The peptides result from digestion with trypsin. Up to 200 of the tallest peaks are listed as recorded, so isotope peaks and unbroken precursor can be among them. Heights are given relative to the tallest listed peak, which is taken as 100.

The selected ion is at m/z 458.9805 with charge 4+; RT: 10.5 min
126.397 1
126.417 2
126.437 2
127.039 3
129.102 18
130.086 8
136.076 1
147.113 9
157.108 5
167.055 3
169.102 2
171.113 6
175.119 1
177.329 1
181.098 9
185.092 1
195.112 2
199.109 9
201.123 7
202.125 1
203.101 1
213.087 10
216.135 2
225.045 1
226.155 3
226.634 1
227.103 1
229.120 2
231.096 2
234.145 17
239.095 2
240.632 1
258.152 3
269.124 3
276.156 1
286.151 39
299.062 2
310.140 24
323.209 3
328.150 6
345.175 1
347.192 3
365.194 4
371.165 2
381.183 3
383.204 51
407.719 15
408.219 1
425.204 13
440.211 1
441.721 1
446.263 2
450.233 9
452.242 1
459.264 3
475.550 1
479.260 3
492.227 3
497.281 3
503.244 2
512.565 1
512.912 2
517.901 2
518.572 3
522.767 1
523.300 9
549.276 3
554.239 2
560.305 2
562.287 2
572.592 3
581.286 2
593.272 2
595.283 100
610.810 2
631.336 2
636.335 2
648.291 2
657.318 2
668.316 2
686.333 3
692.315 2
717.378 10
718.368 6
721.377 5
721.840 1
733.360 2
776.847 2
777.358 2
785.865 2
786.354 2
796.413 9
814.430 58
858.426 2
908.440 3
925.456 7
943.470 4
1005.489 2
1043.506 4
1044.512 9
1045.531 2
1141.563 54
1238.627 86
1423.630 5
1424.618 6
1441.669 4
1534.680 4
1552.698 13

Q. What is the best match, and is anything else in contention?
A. REPPDPPTEPPKEESK (0.99)

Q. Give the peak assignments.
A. 595.283 (b5); 1238.627 (y11); 814.430 (y7); 1141.563 (y10); 383.204 (b3); 286.151 (b2); 310.140 (PPD internal); 129.102 (y1-H2O); 234.145 (y2); 407.719 (y7^2+); 425.204 (PPTE internal); 213.087 (PD internal); 717.378 (y6); 181.098 (PT-H2O internal); 147.113 (y1); 796.413 (y7-H2O); 199.109 (PT internal); 1044.512 (y9); 130.086 (y1-NH3); 925.456 (y8-H2O); 328.150 (PTE internal); 171.113 (PT-CO internal); 943.470 (y8); 365.194 (b3-H2O); 492.227 (y4); 323.209 (PPK internal); 226.155 (PK internal); 269.124 (b2-NH3); 562.287 (y10-H2O^2+); 231.096 (TE internal); 216.135 (y2-H2O); 195.112 (PP internal); 610.810 (y11-H2O^2+); 345.175 (y3-H2O); 408.219 (y7^2+ iso1); 185.092 (PD-CO internal); 227.103 (EP internal); 203.101 (TE-CO internal); 240.632 (b4^2+); 522.767 (y9^2+)

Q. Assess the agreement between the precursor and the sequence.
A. theoretical_mz=458.9811; error=-1.3 ppm.

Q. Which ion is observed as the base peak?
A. The m/z 595.283 peak is b5, meaning the first 5 residues (REPPD), charge 1+.